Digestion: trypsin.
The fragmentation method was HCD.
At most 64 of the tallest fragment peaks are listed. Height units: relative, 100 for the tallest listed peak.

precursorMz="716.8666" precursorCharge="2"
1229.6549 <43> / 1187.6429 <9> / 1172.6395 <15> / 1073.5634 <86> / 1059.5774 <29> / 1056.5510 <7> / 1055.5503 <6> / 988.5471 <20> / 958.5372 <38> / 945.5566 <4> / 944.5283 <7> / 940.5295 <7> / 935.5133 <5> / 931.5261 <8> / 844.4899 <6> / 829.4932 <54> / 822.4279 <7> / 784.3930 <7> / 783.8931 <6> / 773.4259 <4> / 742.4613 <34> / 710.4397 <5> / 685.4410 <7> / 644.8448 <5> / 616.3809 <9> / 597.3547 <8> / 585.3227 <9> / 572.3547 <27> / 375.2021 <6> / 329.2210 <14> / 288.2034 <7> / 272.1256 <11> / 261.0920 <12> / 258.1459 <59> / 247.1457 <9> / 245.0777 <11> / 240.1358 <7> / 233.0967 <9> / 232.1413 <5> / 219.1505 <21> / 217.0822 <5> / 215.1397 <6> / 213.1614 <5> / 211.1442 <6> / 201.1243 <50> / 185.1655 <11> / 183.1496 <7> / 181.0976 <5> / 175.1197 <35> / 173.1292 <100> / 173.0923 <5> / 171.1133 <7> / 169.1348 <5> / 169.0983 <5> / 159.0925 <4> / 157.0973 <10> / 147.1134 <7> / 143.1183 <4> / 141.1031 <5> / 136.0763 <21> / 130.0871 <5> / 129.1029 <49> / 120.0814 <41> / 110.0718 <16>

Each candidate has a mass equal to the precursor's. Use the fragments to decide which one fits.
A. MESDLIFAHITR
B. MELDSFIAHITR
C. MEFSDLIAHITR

B.

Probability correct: 0.99
Marked peaks:
110.0718: Imm-H
120.0814: Imm-F
175.1197: y1
233.0967: a2
261.0920: b2
597.3547: y5
710.4397: y6
944.5283: y8
1059.5774: y9
1172.6395: y10
Probable co-eluting peptide: SLGVDESGLGNLIR/2 at m/z 715.38, with b2 201.1243, b3 258.1459, y2 288.2034, y5 572.3547, y6 685.4410, y7 742.4613, y8 829.4932, y9 958.5372, y10 1073.5634, y12 1229.6549